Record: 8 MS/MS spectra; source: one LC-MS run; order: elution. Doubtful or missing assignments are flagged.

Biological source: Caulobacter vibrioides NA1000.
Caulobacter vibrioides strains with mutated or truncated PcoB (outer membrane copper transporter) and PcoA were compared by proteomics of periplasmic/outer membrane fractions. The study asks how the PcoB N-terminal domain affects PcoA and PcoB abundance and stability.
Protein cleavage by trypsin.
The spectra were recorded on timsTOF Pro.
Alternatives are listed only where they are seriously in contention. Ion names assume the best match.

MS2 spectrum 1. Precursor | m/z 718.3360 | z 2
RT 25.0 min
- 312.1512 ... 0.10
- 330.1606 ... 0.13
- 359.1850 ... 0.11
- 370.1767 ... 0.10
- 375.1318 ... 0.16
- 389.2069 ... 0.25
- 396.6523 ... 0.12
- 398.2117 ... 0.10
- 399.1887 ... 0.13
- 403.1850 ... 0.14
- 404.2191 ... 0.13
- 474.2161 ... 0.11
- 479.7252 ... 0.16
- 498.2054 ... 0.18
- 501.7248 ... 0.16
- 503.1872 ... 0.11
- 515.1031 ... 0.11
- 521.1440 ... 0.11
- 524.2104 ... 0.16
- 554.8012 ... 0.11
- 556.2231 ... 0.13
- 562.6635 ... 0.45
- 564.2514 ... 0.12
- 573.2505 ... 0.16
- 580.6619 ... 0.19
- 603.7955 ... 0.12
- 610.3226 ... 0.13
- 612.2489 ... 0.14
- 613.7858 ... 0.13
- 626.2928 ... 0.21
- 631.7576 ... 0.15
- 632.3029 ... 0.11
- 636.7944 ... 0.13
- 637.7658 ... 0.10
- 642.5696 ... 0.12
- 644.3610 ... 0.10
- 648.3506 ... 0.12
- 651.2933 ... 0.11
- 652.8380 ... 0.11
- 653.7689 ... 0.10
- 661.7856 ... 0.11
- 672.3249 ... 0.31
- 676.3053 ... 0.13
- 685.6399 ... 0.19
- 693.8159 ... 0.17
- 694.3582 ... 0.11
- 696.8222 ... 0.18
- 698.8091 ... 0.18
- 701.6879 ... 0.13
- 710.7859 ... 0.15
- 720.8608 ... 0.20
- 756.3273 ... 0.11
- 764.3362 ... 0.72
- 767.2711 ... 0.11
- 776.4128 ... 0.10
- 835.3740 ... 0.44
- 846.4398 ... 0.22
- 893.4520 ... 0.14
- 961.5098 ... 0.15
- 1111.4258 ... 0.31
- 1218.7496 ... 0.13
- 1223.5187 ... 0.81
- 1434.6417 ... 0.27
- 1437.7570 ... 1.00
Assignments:
764.3362 y(8)
835.3740 y(9)
498.2054 y(10)²⁺
1223.5187 y(12)
359.1850 y(3)-H2O
474.2161 y(4)-H2O
375.1318 int(GDMA)
Assignment: VIIDC[Carbamidomethyl]AGGTGDMAR (0.80)

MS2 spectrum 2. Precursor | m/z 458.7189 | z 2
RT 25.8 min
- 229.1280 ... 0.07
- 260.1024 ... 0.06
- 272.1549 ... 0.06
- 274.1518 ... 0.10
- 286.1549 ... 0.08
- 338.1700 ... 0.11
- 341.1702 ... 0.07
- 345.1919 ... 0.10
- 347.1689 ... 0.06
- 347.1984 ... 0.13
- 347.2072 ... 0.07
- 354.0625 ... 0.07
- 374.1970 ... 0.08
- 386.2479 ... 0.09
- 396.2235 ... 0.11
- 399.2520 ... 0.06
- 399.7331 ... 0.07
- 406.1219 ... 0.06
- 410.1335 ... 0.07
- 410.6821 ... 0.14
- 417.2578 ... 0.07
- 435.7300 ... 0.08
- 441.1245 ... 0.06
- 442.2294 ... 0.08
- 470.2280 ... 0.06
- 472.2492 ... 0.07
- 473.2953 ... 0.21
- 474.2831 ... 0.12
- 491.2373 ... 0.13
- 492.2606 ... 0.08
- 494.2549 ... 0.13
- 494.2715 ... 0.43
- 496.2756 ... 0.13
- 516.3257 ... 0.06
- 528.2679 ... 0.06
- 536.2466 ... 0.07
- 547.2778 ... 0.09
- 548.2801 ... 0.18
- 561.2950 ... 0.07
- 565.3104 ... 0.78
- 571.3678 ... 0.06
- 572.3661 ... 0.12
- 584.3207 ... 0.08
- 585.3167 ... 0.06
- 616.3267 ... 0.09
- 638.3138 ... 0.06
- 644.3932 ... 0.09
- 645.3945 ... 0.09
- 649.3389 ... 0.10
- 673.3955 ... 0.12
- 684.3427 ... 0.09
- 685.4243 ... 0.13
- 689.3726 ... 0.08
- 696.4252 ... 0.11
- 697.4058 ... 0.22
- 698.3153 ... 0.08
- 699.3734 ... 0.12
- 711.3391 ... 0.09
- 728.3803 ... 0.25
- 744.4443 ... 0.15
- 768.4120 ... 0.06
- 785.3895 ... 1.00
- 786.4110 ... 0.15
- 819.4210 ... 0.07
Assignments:
347.2072 y(3)
494.2715 y(4)
565.3104 y(5)
728.3803 y(6)
785.3895 y(7)
229.1280 y(2)-NH3
548.2801 y(5)-NH3
274.1518 y(5)-H2O²⁺
711.3391 y(6)-NH3
Assignment: MGYAFTAR (0.99)
Elemental formula: C41H61N11O11S
Calculated monoisotopic mass: 915.4273 Da
Precursor error: -4.4 ppm
Species: Caulobacter vibrioides

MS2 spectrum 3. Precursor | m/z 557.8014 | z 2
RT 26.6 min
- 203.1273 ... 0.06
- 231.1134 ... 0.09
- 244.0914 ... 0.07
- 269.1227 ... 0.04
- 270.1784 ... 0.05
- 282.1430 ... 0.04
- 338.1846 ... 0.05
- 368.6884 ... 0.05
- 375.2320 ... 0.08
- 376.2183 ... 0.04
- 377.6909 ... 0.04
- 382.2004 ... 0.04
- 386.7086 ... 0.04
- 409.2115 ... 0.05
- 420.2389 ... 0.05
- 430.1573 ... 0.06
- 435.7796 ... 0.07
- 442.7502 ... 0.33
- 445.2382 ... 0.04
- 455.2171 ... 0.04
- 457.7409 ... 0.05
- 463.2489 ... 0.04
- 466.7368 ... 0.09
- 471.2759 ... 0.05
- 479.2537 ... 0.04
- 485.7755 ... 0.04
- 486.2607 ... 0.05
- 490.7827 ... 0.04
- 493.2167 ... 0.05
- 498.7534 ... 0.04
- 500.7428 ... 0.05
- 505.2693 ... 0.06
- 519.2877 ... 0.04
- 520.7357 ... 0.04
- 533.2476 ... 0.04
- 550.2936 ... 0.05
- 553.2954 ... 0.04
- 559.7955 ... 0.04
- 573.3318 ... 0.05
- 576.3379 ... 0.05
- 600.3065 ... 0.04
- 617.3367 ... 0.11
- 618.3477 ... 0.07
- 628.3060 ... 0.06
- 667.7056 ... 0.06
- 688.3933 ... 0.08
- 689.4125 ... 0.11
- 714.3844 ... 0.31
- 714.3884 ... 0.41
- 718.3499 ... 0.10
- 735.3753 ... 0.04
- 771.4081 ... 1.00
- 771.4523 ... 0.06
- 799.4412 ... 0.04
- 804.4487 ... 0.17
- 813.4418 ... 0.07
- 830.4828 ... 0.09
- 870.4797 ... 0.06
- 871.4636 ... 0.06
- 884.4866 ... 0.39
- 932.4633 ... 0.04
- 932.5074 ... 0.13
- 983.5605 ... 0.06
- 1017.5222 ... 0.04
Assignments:
375.2320 y(3)
617.3367 y(5)
714.3884 y(6)
771.4081 y(7)
884.4866 y(8)
442.7502 y(8)²⁺
983.5605 y(9)
231.1134 b(2)
486.2607 y(4)-NH3
600.3065 y(5)-NH3
377.6909 y(7)-NH3²⁺
269.1227 int(GPN)
270.1784 int(VIG)
Assignment: MVIGPNQISR (0.99)
Elemental formula: C47H83N15O14S
Calculated monoisotopic mass: 1113.5965 Da
Precursor error: -7.4 ppm
Species: Caulobacter vibrioides

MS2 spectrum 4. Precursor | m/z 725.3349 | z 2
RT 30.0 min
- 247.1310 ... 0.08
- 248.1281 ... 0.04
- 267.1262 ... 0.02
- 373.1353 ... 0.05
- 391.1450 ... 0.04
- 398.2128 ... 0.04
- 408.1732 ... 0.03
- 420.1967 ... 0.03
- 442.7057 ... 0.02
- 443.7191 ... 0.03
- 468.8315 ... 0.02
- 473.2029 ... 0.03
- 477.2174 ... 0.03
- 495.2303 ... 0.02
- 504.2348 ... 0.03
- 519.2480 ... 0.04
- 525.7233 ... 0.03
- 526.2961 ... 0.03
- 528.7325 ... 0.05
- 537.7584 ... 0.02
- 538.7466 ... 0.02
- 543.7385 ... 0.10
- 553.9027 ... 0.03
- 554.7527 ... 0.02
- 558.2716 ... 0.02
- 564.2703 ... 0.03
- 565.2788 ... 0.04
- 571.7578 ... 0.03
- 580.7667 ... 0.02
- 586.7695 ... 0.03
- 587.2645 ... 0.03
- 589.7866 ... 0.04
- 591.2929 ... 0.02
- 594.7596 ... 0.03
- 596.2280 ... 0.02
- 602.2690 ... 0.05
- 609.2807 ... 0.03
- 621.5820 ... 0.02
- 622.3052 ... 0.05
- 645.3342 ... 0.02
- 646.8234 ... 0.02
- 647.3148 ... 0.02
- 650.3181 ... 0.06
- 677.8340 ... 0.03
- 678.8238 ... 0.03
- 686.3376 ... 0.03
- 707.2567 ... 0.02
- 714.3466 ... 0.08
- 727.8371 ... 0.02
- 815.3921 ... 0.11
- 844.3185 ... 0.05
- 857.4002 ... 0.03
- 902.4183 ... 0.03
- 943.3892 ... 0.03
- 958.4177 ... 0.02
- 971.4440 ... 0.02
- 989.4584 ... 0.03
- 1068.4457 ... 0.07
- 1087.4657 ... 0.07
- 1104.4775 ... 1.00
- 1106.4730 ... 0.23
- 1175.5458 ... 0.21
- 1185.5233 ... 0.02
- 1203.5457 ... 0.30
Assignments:
247.1310 y(2)
398.2128 b(3)
714.3466 b(6)
815.3921 b(7)
902.4183 b(8)
989.4584 b(9)
495.2303 b(9)²⁺
1104.4775 b(10)
1203.5457 b(11)
602.2690 b(11)²⁺
565.2788 b(5)-H2O
442.7057 b(8)-H2O²⁺
971.4440 b(9)-H2O
1087.4657 b(10)-NH3
543.7385 b(10)-H2O²⁺
1185.5233 b(11)-H2O
650.3181 b(12)-NH3²⁺
1175.5458 a(11)
391.1450 int(TSSD)
Assignment: FLHQGMTSSDVLD (0.99)
Elemental formula: C62H96N16O22S
Calculated monoisotopic mass: 1448.6606 Da
Precursor error: -3.7 ppm
Species: Caulobacter vibrioides

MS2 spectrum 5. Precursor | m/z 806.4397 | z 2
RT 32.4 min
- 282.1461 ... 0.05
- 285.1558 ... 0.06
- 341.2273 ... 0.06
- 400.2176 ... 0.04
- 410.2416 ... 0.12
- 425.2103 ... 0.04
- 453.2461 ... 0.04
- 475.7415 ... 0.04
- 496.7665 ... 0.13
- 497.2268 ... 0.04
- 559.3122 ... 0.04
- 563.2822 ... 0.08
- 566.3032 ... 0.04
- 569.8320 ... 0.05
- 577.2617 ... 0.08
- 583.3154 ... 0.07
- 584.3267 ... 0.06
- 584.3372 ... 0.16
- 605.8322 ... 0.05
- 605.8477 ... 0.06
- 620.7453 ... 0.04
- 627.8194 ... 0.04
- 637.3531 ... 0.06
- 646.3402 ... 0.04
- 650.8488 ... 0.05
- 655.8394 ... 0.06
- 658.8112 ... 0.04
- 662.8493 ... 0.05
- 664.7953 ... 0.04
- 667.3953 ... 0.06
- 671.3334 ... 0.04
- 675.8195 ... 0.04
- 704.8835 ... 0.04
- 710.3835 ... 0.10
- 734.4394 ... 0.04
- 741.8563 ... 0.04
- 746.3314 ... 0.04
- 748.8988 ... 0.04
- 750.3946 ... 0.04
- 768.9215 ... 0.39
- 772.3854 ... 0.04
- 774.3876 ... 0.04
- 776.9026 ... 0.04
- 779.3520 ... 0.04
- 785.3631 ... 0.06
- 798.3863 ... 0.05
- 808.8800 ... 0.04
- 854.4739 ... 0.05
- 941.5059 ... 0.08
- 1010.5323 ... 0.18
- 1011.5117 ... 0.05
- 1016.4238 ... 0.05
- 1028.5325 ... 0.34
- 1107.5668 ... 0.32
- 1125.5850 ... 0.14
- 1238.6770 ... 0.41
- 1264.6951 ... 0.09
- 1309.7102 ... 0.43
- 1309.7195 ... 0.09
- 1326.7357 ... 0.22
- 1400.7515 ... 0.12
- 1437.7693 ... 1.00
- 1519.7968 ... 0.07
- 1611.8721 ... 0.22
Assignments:
584.3372 y(6)
341.2273 b(3)
854.4739 b(8)
941.5059 b(9)
1028.5325 b(10)
1125.5850 b(11)
1238.6770 b(12)
1309.7102 b(13)
1437.7693 b(14)
768.9215 b(15)²⁺
285.1558 y(3)-H2O
1010.5323 b(10)-H2O
1011.5117 b(10)-NH3
1107.5668 b(11)-H2O
710.3835 b(14)-H2O²⁺
1519.7968 b(15)-NH3
1611.8721 precursor
410.2416 int(PIAQ)
Assignment: IARPDLTSSSPIAQVG (0.99)
Elemental formula: C69H118N20O24
Calculated monoisotopic mass: 1610.8628 Da
Precursor error: +1.3 ppm
Species: Caulobacter vibrioides

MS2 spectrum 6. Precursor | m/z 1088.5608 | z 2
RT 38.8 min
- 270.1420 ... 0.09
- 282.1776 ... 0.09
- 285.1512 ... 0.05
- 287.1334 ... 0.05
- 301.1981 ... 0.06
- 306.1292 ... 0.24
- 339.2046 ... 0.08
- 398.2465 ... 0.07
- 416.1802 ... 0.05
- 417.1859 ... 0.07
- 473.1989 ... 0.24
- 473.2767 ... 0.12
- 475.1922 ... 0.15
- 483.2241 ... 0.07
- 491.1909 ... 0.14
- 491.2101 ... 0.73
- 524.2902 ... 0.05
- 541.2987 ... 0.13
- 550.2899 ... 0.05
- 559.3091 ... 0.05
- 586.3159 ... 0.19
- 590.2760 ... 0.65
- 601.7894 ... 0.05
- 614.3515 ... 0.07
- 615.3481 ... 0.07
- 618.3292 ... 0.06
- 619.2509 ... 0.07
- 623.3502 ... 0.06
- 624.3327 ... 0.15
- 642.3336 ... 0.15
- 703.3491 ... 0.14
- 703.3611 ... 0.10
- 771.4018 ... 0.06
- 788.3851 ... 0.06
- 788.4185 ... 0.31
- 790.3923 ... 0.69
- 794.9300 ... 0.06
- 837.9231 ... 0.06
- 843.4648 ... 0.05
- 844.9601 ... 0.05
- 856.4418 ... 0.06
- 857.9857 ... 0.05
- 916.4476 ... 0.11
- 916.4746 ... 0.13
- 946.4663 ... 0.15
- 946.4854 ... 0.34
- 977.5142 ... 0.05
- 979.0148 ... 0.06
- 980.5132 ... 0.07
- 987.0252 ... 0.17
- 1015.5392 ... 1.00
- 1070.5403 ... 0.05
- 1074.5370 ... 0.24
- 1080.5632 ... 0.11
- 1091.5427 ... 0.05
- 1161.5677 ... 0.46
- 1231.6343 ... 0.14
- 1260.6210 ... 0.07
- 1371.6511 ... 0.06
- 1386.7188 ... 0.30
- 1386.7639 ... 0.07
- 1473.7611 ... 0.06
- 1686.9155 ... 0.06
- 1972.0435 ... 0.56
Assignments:
306.1292 y(3)
491.2101 y(5)
590.2760 y(6)
703.3611 y(7)
790.3923 y(8)
946.4854 y(10)
1074.5370 y(11)
1161.5677 y(12)
559.3091 b(6)
788.4185 b(8)
916.4746 b(9)
1015.5392 b(10)
1386.7188 b(14)
1473.7611 b(15)
1972.0435 b(20)
416.1802 y(4)-H2O
473.1989 y(5)-H2O
541.2987 b(6)-H2O
287.1334 int(GQT)
Assignment: ALISSSTQQVSQGVSLVGQTGE (0.99)
Elemental formula: C90H154N26O36
Calculated monoisotopic mass: 2175.1019 Da
Precursor error: +2.4 ppm
Species: Caulobacter vibrioides

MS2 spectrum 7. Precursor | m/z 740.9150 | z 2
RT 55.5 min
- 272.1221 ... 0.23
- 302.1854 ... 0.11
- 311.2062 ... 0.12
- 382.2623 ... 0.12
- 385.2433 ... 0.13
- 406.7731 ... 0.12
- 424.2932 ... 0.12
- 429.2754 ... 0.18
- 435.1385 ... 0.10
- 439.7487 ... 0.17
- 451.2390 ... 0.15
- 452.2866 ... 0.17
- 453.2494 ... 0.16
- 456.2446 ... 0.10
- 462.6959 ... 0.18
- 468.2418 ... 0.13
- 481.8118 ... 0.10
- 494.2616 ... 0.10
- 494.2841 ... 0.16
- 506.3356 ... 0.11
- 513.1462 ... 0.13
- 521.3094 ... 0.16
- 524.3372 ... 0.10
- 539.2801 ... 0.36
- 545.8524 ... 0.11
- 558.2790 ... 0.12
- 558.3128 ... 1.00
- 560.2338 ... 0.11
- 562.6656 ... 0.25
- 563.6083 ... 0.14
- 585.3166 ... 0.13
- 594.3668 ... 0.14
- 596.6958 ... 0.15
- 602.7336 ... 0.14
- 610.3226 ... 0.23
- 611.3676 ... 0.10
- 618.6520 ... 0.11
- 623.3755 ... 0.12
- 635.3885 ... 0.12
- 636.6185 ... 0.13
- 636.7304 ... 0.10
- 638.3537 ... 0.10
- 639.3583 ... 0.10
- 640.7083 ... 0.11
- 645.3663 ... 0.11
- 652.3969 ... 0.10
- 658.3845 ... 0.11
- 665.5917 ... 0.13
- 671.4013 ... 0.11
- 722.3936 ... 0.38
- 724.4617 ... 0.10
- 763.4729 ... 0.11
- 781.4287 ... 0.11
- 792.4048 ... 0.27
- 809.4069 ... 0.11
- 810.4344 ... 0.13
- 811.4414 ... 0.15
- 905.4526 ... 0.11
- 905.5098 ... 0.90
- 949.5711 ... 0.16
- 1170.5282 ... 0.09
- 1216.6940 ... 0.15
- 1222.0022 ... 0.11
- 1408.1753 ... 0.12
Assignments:
558.3128 y(5)
671.4013 y(6)
272.1221 b(3)
539.2801 b(6)
610.3226 b(7)
810.4344 b(9)
905.5098 b(10)-H2O
1216.6940 b(13)-H2O
385.2433 int(ALSI)
452.2866 int(PAVAL)
Assignment: AAEPAVALSIPLTVE (0.90)
Elemental formula: C67H113N15O22
Calculated monoisotopic mass: 1479.8185 Da
Precursor error: -2.0 ppm
Species: Caulobacter vibrioides

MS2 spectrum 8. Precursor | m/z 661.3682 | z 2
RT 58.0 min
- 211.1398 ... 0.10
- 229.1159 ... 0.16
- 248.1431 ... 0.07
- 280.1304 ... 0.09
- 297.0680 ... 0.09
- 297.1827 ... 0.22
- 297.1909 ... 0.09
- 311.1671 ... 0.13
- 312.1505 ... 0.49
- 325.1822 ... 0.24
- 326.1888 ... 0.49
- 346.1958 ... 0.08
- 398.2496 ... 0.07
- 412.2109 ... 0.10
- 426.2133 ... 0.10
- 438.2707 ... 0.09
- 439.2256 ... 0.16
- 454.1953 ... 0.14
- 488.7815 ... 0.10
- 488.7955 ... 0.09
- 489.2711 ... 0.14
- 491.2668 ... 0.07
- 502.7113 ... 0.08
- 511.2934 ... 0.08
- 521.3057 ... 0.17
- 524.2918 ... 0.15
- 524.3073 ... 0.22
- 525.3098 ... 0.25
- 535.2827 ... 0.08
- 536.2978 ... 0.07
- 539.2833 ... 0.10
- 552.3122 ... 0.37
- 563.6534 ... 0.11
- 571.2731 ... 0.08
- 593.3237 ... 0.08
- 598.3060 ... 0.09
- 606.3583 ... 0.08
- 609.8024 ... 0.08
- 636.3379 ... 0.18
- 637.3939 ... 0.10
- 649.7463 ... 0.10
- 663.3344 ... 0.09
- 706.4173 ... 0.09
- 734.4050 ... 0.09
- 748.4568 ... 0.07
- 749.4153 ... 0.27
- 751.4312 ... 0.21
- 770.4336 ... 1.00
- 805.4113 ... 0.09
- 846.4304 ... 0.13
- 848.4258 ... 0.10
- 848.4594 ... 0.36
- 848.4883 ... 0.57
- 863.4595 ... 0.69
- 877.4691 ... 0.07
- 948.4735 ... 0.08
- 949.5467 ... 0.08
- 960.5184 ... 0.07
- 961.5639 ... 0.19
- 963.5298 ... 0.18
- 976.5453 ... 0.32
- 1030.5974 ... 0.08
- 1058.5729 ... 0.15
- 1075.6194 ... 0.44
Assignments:
346.1958 y(3)
770.4336 y(7)
325.1822 b(3)
438.2707 b(4)
552.3122 b(5)
863.4595 b(8)
976.5453 b(9)
1075.6194 b(10)
229.1159 y(2)-H2O
535.2827 b(5)-NH3
846.4304 b(8)-NH3
297.1909 a(3)
439.2256 int(NPLN)
521.3057 int(PLNPV)
524.3073 int(PVDLV)
636.3379 int(PLNPVD)
637.3939 int(PVDLVI)
Assignment: INPLNPVDLVID (0.99)
Elemental formula: C60H100N14O19
Calculated monoisotopic mass: 1320.7289 Da
Precursor error: -5.3 ppm
Species: Caulobacter vibrioides